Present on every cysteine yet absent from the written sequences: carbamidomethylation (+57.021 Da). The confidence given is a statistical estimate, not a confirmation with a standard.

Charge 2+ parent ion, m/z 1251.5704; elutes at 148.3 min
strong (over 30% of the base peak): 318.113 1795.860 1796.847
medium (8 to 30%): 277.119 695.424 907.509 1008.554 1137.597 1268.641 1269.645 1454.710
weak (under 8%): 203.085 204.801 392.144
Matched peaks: 695.424 y5 | 907.509 y7 | 1008.554 y8 | 1137.597 y9 | 1268.641 y10 | 1454.710 y11 | 1795.860 y14 | 203.085 b2 | 318.113 b3 | 277.119 int. FE | 392.144 int. DFE | 1269.645 y10 13C
Likeliest peptide: AMDFELPDEWMETPDLFLFR - 90%
Modifications: none | Calculated mass: 2501.1283 Da | Precursor error: -0.8 ppm | Bonds covered: 9 of 19 | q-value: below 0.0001 | Source protein: ATPase AAA-type core domain-containing protein (SPO3323, Q5LN89) | Location: 560-579 | Organism: Ruegeria pomeroyi | Neutral mass: 2501.126 Da

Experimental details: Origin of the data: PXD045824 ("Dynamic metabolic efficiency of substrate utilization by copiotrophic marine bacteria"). Species in the dataset: Alteromonas macleodii and Ruegeria pomeroyi DSS-3. Sample details: strain: DSS-3; material: cells; medium: acetate. Enzyme used for proteolysis: trypsin. Acquisition instrument: Orbitrap Fusion.